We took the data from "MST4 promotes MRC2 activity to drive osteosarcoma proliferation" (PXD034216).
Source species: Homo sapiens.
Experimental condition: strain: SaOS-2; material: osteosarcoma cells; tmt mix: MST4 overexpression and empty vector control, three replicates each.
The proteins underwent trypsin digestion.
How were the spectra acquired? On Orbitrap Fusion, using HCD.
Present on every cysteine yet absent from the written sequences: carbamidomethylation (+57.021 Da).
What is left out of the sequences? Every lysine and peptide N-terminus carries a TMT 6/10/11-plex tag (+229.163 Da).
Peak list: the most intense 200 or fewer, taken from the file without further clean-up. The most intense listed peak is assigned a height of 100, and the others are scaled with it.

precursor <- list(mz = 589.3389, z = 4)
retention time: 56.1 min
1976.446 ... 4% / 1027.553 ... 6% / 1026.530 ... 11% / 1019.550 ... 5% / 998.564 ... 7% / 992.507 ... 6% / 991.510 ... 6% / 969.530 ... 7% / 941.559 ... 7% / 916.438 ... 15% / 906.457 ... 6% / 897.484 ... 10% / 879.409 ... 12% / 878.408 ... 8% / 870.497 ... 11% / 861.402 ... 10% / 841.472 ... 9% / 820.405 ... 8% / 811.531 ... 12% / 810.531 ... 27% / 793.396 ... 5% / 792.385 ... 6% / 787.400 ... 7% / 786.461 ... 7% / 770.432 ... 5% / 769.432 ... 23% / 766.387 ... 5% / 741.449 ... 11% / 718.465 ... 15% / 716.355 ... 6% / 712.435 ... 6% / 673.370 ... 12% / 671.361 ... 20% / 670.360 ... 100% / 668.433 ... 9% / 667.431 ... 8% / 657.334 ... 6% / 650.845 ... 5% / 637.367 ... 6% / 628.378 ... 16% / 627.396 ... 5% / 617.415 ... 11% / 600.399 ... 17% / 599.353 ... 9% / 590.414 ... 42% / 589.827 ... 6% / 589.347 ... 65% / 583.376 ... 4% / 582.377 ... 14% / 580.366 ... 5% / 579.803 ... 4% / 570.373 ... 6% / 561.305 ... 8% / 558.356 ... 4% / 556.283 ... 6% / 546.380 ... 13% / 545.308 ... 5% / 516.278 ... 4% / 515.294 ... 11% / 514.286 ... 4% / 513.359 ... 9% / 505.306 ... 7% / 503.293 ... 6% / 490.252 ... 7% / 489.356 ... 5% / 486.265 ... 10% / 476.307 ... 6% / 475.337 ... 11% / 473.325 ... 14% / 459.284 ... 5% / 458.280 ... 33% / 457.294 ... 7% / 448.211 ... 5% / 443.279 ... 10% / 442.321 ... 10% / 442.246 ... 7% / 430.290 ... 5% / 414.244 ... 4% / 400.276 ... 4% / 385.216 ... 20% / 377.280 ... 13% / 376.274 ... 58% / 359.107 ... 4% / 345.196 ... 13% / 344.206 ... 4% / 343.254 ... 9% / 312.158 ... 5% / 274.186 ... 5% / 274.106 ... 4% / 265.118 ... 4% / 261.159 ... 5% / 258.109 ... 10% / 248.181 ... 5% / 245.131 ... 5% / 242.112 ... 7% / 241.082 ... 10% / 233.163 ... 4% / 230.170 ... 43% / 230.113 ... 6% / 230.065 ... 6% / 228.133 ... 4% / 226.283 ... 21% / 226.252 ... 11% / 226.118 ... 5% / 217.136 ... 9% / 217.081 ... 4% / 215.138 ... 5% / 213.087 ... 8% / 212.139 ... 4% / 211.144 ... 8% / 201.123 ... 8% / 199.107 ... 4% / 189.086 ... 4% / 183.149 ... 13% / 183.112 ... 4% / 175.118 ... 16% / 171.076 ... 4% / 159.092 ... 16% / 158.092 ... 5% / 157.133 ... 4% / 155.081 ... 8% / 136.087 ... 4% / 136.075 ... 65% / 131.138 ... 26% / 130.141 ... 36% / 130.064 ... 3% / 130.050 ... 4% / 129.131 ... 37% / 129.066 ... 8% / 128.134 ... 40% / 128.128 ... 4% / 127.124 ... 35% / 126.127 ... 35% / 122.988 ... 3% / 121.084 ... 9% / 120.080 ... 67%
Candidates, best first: {"LGISPLMLAAMN[+0.9840]GHTAAVK": "90%"}
PTMs: deamidation on N12 | Chemical formula: C99[13C]8H182N24[15N]2O28S2 | Calculated mass: 2353.3267 Da | Cleavages seen: 14 of 18 | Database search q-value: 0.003 | Order taken from the database: P5-L6, N12-H14
Ion assignments:
  126.127 tag reporter
  127.124 tag reporter
  128.128 tag reporter
  128.134 tag reporter
  129.131 tag reporter
  130.141 tag reporter
  131.138 tag reporter
  230.170 tag ion
  343.254 b1
  376.274 y1
  377.280 y1+i
  400.276 b2
  475.337 y2
  513.359 b3
  514.286 y8(2+)
  546.380 y3
  579.803 y9(2+)
  582.377 b4-18
  583.376 b4-18+i
  600.399 b4
  617.415 y4
  650.845 y11(2+)
  718.465 y5
  810.531 b6
  811.531 b6+i
  941.559 b7
  969.530 y17-17(2+)